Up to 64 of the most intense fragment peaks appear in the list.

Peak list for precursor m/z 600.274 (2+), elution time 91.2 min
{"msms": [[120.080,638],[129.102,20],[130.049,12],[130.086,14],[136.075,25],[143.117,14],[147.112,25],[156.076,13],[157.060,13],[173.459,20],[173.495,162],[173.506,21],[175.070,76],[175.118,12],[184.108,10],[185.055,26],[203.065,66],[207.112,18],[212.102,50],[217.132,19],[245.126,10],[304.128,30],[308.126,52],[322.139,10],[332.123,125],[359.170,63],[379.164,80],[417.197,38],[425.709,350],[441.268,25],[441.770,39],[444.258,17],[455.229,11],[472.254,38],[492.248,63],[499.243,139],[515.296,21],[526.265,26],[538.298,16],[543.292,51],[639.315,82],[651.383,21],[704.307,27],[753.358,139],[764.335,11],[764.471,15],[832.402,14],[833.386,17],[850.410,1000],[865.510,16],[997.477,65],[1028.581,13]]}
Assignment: DSFPNFLAC(+58.01)K [very high]
PTMs: carboxymethylation on C9 | Monoisotopic mass: 1198.5329 Da | Matched intensity: 85% | Bonds covered: 8 of 9 | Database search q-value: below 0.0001 | Observed mass: 1198.533 Da
Assigned peaks:
| m/z | ion |
|---|---|
| 120.080 | immonium F |
| 129.102 | y1-H2O |
| 130.086 | y1-NH3 |
| 147.112 | y1 |
| 175.070 | a2 |
| 184.108 | internal-PN-CO |
| 185.055 | b2-H2O |
| 203.065 | b2 |
| 212.102 | internal-PN |
| 217.132 | internal-FP-CO |
| 245.126 | internal-FP |
| 308.126 | y2 |
| 322.139 | a3 |
| 332.123 | b3-H2O |
| 359.170 | internal-FPN |
| 379.164 | y3 |
| 417.197 | y7-NH3++ |
| 425.709 | y7++ |
| 472.254 | internal-PNFL |
| 492.248 | y4 |
| 499.243 | y8++ |
| 543.292 | internal-PNFLA |
| 639.315 | y5 |
| 704.307 | internal-PNFLAC(+58.01) |
| 753.358 | y6 |
| 833.386 | y7-NH3 |
| 850.410 | y7 |
| 997.477 | y8 |

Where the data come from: Species: Sus scrofa. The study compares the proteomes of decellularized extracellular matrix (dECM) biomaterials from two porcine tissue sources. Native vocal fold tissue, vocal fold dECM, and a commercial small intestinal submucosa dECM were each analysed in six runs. Recorded for this sample: material: vocal fold; treatment: decellularized. Enzyme: trypsin. Spectra were acquired on Orbitrap Fusion.